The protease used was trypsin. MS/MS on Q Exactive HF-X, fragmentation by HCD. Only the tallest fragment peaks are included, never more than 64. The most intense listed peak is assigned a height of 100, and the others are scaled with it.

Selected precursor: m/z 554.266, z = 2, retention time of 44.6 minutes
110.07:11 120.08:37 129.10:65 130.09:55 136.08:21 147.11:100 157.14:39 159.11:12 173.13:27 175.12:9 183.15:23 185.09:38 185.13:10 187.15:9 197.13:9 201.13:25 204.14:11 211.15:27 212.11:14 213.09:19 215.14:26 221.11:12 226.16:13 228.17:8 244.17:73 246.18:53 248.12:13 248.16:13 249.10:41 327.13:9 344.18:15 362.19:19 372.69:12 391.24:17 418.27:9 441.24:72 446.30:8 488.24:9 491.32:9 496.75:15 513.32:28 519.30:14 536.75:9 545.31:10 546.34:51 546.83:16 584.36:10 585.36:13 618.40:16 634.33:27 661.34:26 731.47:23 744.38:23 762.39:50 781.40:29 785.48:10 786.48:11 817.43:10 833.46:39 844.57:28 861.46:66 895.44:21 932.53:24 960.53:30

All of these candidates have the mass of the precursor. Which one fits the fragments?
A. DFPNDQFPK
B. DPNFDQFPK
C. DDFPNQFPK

B
For the b and y ions, the match counts are 6 for A, 10 for B and 5 for C.

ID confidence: 99%
Annotation: 120.08 F immonium; 129.10 y1-H2O; 130.09 y1-NH3; 147.11 y1; 185.09 a2; 213.09 b2; 226.16 y2-H2O; 244.17 y2; 327.13 b3; 391.24 y3; 488.24 y8-NH3(2+); 496.75 y8(2+); 519.30 y4; 634.33 y5; 781.40 y6; 895.44 y7